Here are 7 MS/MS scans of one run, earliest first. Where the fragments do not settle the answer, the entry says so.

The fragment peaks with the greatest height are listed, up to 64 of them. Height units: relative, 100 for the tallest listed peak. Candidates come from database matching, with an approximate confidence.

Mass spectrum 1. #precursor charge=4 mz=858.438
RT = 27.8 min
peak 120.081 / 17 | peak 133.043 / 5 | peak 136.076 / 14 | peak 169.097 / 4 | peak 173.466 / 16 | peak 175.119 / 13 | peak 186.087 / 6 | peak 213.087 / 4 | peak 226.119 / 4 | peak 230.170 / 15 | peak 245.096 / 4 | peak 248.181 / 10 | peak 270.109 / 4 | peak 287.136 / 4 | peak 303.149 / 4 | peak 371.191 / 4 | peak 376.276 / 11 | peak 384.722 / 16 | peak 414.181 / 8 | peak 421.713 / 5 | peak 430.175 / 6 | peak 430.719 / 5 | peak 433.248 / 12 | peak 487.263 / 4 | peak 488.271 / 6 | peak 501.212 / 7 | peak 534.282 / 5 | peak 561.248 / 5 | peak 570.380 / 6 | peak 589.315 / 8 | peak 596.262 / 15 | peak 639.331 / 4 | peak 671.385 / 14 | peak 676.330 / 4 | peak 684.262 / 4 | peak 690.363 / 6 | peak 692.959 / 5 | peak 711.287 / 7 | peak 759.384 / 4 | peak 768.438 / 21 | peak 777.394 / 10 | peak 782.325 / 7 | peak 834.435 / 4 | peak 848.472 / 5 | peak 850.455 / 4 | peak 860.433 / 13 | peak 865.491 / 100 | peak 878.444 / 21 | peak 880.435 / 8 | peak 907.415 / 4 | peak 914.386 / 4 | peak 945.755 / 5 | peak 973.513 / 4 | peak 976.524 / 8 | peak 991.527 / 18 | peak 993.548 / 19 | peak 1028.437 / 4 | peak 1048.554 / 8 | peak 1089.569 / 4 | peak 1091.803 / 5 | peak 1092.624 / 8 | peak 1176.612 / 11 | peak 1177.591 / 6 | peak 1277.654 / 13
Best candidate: (+229.16)-SSGQTSTIGQTPMGQAPM(+15.99)GQFVQPPPSAGALR isolated at M+1
How sure: tentative
Not ruled out: (+229.16)-SSGQTSTIGQTPM(+15.99)GQAPMGQFVQPPPSAGALR isolated at M+1 (doubtful)
Organism: Chaetomium thermophilum
Interpreted peaks, assuming the first: 175.12: y1, 671.39: y7, 768.44: y8, 384.72: y8++, 865.49: y9, 433.25: y9++, 993.55: y10, 1092.62: y11, 589.32: b4, 690.36: b5, 777.39: b6, 878.44: b7, 991.53: b8, 1048.55: b9, 1176.61: b10, 1277.65: b11, 976.52: y10-NH3, 488.27: y10-H2O++, 759.38: b6-H2O, 860.43: b7-H2O, 973.51: b8-H2O, 169.10: internal AP, 186.09: internal GQ, 226.12: internal QP, 245.10: internal PM(+15.99), 287.14: internal GQT, 414.18: internal PMGQ, 430.18: internal PM(+15.99)GQ, 120.08: immonium F, 230.17: tag ion

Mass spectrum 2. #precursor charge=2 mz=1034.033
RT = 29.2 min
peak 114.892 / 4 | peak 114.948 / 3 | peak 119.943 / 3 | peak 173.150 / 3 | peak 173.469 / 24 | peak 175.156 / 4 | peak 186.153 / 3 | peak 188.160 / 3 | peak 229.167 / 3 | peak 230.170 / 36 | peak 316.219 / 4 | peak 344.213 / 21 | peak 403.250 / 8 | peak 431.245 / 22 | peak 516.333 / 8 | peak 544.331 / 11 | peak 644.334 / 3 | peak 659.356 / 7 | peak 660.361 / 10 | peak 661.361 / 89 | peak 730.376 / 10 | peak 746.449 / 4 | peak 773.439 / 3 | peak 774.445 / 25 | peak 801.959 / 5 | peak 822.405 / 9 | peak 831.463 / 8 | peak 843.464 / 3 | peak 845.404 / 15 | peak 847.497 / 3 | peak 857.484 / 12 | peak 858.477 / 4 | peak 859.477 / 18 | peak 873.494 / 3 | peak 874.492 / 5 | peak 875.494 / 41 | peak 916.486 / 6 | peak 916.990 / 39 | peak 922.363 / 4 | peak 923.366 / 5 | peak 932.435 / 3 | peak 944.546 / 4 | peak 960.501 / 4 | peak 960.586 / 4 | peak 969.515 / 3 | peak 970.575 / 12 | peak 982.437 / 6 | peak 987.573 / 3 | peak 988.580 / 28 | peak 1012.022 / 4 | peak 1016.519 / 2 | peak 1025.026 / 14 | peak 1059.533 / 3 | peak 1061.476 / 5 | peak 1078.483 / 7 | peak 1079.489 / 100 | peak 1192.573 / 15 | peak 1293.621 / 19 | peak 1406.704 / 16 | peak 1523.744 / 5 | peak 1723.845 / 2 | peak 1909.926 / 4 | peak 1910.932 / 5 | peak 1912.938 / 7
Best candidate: (+229.16)-NSLN(+0.98)ITLPC(+57.02)K(+229.16)DDSE isolated at M+2
How sure: fairly confident
Modifications: a TMT 6/10/11-plex tag on the N-terminus, deamidation on N4, carbamidomethylation on C9 and a TMT 6/10/11-plex tag on K10
Chemical formula: C81[13C]8H147N19[15N]2O32S
Intensity explained: 61%
Organism: Chaetomium thermophilum
Interpreted peaks: 822.41: y5, 982.44: y6, 1079.49: y7, 1192.57: y8, 1293.62: y9, 1406.70: y10, 344.21: b1, 431.25: b2, 544.33: b3, 659.36: b4, 873.49: b6, 858.48: b11++, 1061.48: y7-H2O, 316.22: a1, 403.25: a2, 516.33: a3, 730.38: internal PC(+57.02)K(+229.16)D, 845.40: internal PC(+57.02)K(+229.16)DD, 932.44: internal PC(+57.02)K(+229.16)DDS, 230.17: tag ion, 660.36: b4 isotope, 661.36: b4 2nd isotope, 874.49: b6 isotope, 875.49: b6 2nd isotope

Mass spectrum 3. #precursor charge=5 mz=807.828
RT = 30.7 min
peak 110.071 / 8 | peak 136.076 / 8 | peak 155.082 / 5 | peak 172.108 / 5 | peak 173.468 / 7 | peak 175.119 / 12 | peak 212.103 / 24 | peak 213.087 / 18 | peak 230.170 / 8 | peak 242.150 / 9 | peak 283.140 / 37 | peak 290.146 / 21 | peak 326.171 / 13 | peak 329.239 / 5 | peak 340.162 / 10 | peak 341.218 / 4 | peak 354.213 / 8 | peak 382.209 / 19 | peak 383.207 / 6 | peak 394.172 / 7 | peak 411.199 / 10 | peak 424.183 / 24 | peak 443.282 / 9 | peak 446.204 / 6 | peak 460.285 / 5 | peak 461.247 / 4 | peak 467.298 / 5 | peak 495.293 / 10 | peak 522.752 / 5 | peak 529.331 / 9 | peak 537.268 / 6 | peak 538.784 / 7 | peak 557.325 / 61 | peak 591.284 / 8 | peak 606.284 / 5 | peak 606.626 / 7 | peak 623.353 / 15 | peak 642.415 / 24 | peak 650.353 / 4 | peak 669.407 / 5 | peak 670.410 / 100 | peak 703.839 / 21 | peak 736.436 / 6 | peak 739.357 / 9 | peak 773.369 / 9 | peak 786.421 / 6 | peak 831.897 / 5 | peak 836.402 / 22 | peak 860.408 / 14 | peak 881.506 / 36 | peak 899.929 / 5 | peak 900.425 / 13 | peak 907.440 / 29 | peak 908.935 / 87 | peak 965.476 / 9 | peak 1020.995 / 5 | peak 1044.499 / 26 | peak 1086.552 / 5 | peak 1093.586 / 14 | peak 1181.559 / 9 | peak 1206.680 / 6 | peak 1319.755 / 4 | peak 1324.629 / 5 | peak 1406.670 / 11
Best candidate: (+229.16)-VNNIPNPDLIYPGQVLQIPGGQAPQHHAGGNFGASAR isolated at M+1
How sure: fairly confident
Modifications: a TMT 6/10/11-plex tag on the N-terminus
Chemical formula: C176[13C]4H278N53[15N]O52
Intensity explained: 87%
Organism: Chaetomium thermophilum
Interpreted peaks: 175.12: y1, 461.25: y5, 836.40: y9, 907.44: y10, 1044.50: y11, 522.75: y11++, 1181.56: y12, 591.28: y12++, 1406.67: y14, 703.84: y14++, 739.36: y15++, 831.90: y17++, 860.41: y18++, 908.94: y19++, 965.48: y20++, 329.24: b1, 443.28: b2, 557.33: b3, 670.41: b4, 881.51: b6, 1093.59: b8, 1206.68: b9, 1319.76: b10, 899.93: y19-H2O++, 900.43: y19-NH3++, 1021.00: y21-NH3++, 529.33: a3, 642.42: a4, 155.08: internal PG, 212.10: internal PN, 213.09: internal PD, 242.15: internal LQ, 283.14: internal PGQ, 326.17: internal PDL, 340.16: internal PGGQ, 341.22: internal QVL, 382.21: internal PGQV, 411.20: internal PGGQA, 424.18: internal PNPD, 446.20: internal YPGQ, 495.29: internal PGQVL, 537.27: internal PNPDL, 623.35: internal PGQVLQ, 650.35: internal PNPDLI, 110.07: immonium H, 136.08: immonium Y, 230.17: tag ion

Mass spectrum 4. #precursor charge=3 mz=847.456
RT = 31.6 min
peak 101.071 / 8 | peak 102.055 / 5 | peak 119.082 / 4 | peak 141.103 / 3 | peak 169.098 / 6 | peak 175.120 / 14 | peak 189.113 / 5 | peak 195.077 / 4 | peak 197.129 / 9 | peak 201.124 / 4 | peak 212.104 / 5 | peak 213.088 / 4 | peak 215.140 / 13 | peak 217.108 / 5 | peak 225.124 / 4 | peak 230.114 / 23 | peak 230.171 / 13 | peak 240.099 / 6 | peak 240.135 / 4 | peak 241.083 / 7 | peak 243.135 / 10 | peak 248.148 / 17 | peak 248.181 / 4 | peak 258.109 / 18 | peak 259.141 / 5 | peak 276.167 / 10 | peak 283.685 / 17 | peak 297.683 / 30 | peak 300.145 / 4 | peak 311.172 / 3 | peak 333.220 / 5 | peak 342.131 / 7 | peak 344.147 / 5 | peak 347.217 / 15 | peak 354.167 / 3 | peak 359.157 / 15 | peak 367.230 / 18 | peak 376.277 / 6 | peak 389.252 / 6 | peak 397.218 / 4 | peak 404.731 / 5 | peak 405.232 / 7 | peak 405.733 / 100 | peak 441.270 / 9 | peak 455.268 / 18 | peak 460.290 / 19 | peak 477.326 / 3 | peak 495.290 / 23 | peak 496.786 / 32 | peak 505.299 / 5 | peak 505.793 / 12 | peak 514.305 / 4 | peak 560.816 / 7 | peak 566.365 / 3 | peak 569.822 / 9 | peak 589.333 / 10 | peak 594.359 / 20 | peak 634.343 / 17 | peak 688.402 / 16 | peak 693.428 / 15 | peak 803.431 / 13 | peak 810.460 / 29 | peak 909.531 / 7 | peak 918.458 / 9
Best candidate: (+229.16)-HQVVNVTQEIEIDDVEALTR isolated at M+3
How sure: fairly confident
Not ruled out: (+229.16)-HQVVN(+0.98)VTQEIEIDDVEALTR isolated at M+2 (doubtful)
Modifications: a TMT 6/10/11-plex tag on the N-terminus
Chemical formula: C106[13C]4H182N29[15N]O38
Intensity explained: 43%
Organism: Chaetomium thermophilum
Interpreted peaks, assuming the first: 175.12: y1, 276.17: y2, 389.25: y3, 460.29: y4, 589.33: y5, 688.40: y6, 803.43: y7, 918.46: y8, 367.23: b1, 495.29: b2, 248.15: b2++, 594.36: b3, 297.68: b3++, 693.43: b4, 347.22: b4++, 810.46: b12++, 259.14: y2-NH3, 566.37: a3, 344.15: internal IDD, 359.16: internal TQE, 101.07: immonium Q, 102.06: immonium E, 230.17: tag ion

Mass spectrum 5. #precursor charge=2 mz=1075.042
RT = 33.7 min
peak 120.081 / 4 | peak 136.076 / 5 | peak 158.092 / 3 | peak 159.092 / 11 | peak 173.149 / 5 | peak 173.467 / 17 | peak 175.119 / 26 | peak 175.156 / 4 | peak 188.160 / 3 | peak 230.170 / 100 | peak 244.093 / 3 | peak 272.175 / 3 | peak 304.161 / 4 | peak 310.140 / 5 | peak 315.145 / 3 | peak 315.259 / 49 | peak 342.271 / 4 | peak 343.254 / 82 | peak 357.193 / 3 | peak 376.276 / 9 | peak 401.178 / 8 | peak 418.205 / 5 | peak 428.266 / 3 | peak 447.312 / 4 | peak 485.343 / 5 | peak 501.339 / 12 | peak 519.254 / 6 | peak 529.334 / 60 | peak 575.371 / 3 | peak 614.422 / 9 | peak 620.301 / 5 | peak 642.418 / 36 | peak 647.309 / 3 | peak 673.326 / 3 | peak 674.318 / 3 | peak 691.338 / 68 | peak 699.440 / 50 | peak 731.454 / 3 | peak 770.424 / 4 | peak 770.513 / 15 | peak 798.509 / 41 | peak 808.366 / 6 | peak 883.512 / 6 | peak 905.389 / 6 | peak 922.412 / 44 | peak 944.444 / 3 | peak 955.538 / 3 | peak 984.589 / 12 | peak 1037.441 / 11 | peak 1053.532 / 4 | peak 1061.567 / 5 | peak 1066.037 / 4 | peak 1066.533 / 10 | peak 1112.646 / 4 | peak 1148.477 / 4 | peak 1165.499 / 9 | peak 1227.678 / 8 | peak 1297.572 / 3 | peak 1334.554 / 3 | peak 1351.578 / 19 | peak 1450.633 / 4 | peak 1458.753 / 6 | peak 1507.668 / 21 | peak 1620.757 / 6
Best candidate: (+229.16)-IWLGVWQDNN(+0.98)ATTNER isolated at M+2
How sure: fairly confident
Modifications: a TMT 6/10/11-plex tag on the N-terminus and deamidation on N10
Chemical formula: C92[13C]4H144N25[15N]O30
Intensity explained: 70%
Organism: Chaetomium thermophilum
Interpreted peaks: 175.12: y1, 304.16: y2, 418.21: y3, 519.25: y4, 620.30: y5, 691.34: y6, 343.25: b1, 529.33: b2, 642.42: b3, 699.44: b4, 798.51: b5, 984.59: b6, 1112.65: b7, 1227.68: b8, 158.09: y1-NH3, 401.18: y3-NH3, 673.33: y6-H2O, 674.32: y6-NH3, 315.26: a1, 501.34: a2, 614.42: a3, 770.51: a5, 244.09: internal QD, 315.15: internal WQ, 357.19: internal WLG, 159.09: immonium W, 230.17: tag ion

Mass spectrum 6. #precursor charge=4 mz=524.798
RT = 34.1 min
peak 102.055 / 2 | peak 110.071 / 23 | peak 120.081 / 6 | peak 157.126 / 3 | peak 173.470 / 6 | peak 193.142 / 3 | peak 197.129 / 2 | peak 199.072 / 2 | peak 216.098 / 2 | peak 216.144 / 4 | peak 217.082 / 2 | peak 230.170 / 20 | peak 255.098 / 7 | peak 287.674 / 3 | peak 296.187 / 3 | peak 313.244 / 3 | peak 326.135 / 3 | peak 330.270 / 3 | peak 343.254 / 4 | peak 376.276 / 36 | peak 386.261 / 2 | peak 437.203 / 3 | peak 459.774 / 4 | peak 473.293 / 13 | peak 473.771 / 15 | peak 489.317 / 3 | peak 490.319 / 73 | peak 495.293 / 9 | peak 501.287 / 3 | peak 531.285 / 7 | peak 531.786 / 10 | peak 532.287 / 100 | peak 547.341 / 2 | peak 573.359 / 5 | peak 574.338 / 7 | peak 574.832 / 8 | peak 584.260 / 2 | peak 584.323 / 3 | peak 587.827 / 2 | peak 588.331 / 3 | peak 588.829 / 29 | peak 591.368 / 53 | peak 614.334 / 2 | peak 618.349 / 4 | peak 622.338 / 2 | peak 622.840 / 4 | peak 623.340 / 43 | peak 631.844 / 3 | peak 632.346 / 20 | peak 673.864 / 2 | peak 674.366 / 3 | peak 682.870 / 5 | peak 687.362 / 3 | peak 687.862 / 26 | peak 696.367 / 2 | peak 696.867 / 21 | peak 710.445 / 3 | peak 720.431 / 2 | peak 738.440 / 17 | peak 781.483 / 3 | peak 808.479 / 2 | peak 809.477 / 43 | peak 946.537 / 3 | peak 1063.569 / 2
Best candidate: (+229.16)-LFTFAHN(+0.98)LSEITNK(+229.16) isolated at M+2
How sure: fairly confident
Modifications: a TMT 6/10/11-plex tag on the N-terminus, deamidation on N7 and a TMT 6/10/11-plex tag on K14
Chemical formula: C91[13C]8H154N20[15N]2O27
Intensity explained: 76%
Organism: Chaetomium thermophilum
Interpreted peaks: 376.28: y1, 296.19: y3++, 343.25: b1, 490.32: b2, 591.37: b3, 738.44: b4, 809.48: b5, 946.54: b6, 473.77: b6++, 531.29: b7++, 587.83: b8++, 473.29: y2-NH3, 574.34: y3-NH3, 287.67: y3-NH3++, 573.36: b3-H2O, 720.43: b4-H2O, 622.34: b9-H2O++, 710.45: a4, 781.48: a5, 199.07: internal SE-H2O, 216.10: internal TN, 217.08: internal SE, 102.06: immonium E, 110.07: immonium H, 120.08: immonium F, 230.17: tag ion, 531.79: b7++ isotope, 532.29: b7++ 2nd isotope, 588.33: b8++ isotope, 588.83: b8++ 2nd isotope, 622.84: b9-H2O++ isotope, 623.34: b9-H2O++ 2nd isotope

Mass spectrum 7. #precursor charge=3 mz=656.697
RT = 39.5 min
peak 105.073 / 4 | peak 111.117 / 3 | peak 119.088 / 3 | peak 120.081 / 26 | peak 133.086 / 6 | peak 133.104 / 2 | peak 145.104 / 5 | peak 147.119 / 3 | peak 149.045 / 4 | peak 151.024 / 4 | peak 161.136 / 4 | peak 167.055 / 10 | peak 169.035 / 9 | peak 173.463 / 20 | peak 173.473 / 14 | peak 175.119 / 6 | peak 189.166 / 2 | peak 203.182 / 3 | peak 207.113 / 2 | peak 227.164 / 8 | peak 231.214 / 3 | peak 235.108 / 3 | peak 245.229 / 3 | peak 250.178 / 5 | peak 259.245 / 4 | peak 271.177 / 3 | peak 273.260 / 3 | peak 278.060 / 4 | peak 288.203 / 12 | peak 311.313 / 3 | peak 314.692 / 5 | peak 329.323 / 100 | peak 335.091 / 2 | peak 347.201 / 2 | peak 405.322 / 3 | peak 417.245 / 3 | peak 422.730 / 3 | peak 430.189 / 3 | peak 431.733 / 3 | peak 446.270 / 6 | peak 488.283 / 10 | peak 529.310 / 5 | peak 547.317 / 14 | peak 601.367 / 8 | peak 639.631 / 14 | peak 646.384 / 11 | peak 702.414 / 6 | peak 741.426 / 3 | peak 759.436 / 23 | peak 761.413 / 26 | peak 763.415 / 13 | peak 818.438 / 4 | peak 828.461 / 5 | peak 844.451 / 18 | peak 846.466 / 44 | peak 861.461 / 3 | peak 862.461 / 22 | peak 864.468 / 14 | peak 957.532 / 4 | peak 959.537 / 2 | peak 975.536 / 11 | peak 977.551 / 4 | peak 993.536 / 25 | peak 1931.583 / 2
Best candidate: (+229.16)-N(+0.98)VTVDTLFSGTLAEIR isolated at M+2
How sure: leaning
Not ruled out: (+229.16)-NVTVDTLFSGTLAEIR isolated at M+3 (doubtful)
Organism: Chaetomium thermophilum
Interpreted peaks, assuming the first: 175.12: y1, 288.20: y2, 417.25: y3, 488.28: y4, 601.37: y5, 702.41: y6, 759.44: y7, 846.47: y8, 993.54: y9, 271.18: y2-NH3, 741.43: y7-H2O, 828.46: y8-H2O, 120.08: immonium F

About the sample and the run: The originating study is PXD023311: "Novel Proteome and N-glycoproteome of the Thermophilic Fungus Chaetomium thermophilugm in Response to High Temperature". Taxon: Thermochaetoides thermophila. Sample details: strain: CGMCC 3.17990; material: mycelium; medium: CCM medium; time: 3 days growth; temperature: 30, 50 and 55 °C mixed in one TMT set; fraction: 2. Enzyme: trypsin. These are HCD spectra acquired on Q Exactive Plus.